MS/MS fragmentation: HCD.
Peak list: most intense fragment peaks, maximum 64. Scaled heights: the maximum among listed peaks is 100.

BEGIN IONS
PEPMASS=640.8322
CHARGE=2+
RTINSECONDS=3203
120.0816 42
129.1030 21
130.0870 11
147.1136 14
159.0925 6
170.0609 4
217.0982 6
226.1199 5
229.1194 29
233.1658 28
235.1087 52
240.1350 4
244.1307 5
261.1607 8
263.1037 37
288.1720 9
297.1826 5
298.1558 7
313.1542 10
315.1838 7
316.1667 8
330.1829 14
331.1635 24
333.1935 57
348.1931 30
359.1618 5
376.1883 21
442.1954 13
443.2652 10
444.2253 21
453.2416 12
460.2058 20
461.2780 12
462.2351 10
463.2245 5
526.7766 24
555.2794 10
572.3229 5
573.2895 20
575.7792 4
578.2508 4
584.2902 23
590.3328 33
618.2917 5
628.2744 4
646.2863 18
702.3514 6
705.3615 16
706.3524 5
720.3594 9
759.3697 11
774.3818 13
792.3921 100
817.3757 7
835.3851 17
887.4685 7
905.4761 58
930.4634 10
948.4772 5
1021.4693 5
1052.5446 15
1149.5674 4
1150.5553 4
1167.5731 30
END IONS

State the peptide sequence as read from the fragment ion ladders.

With a charge of 2+, the precursor at m/z 640.8322 amounts to 1279.650 Da as a neutral molecule.

y ions read from the C-terminal end; the starting point is water plus a proton (19.018):
y1 147.1136: +128.0958 = K
y2 333.1935: +186.0799 = W
y3 462.2351: +129.0416 = E
y4 590.3328: +128.0977 = K
y5 705.3615: +115.0287 = D
y6 792.3921: +87.0306 = S
y7 905.4761: +113.0840 = L/I
y8 1052.5446: +147.0685 = F
y9 1167.5731: +115.0285 = a mass that would fit D
Delta (MH+ - last y): 113.08 = L/I

b series from the N-terminal end, starting value H+ (1.007):
b2 229.1194: +228.1121 = possibly D + L/I, or E + V, or M + P
b3 376.1883: +147.0689 = F
b ion 948.4772: +572.2889 = unidentified residues
Difference between MH+ less water and the last b ion: 314.17 = possibly K + W

Result: L[115.0285 Da]FLSDKEWK, incomplete where a mass is shown. L = Leu or Ile.

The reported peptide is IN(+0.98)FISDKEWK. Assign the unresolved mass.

N(+0.98) weighs 115.027, for the gap of 115.0285.
The peptide's calculated mass is 1279.645 Da.

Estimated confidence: 99%
Peak annotations: 147.1136 -> y1, 333.1935 -> y2, 462.2351 -> y3, 590.3328 -> y4, 705.3615 -> y5, 792.3921 -> y6, 905.4761 -> y7, 453.2416 -> y7^2, 1052.5446 -> y8, 526.7766 -> y8^2, 1167.5731 -> y9, 584.2902 -> y9^2, 229.1194 -> b2, 376.1883 -> b3, 948.4772 -> b8, 129.1030 -> y1-H2O, 130.0870 -> y1-NH3, 315.1838 -> y2-H2O, 316.1667 -> y2-NH3, 444.2253 -> y3-H2O, 572.3229 -> y4-H2O, 774.3818 -> y6-H2O, 887.4685 -> y7-H2O, 1149.5674 -> y9-H2O, 1150.5553 -> y9-NH3, 575.7792 -> y9-NH3^2, 359.1618 -> b3-NH3, 930.4634 -> b8-H2O, 348.1931 -> a3, 233.1658 -> internal-FI-CO, 235.1087 -> internal-N(+0.98)F-CO, 244.1307 -> internal-DK, 261.1607 -> internal-FI, 263.1037 -> internal-N(+0.98)F, 313.1542 -> internal-SDK-H2O, 331.1635 -> internal-SDK, 460.2058 -> internal-SDKE, 120.0816 -> Imm-F, 159.0925 -> Imm-W